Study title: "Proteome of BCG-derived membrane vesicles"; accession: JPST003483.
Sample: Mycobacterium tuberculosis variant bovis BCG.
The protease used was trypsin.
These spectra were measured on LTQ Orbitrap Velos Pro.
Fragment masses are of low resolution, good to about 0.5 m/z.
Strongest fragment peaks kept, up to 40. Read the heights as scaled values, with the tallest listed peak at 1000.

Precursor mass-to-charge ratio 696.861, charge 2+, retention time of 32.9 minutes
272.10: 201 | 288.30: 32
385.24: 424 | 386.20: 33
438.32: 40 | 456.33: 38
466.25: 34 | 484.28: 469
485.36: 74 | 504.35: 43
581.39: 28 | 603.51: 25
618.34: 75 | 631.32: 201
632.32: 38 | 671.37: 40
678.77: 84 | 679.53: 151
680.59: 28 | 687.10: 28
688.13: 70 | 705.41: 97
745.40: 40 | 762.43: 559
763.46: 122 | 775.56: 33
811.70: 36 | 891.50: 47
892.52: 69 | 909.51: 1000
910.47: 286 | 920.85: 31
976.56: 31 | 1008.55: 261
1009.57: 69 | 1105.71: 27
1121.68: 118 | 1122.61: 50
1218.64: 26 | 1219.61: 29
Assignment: [Carbamidomethyl]-VDLVFGSNSELR - likely, 75%
Precursor neutral mass: 1391.707 Da
Annotated peaks: 272.10 is b2, 288.30 is y2, 385.24 is b3, 386.20 is b3 isotope, 456.33 is a4, 466.25 is b4-H2O, 484.28 is b4, 485.36 is b4 isotope, 504.35 is y4, 603.51 is a5, 618.34 is y5, 631.32 is b5, 632.32 is b5 isotope, 671.37 is b6-NH3, 705.41 is y6, 745.40 is y7-NH3, 762.43 is y7, 763.46 is y7 isotope, 775.56 is b7, 891.50 is y8-H2O, 892.52 is y8-NH3, 909.51 is y8, 910.47 is y8 isotope, 976.56 is b9, 1008.55 is y9, 1009.57 is y9 isotope, 1121.68 is y10, 1122.61 is y10 isotope, 1219.61 is y11-NH3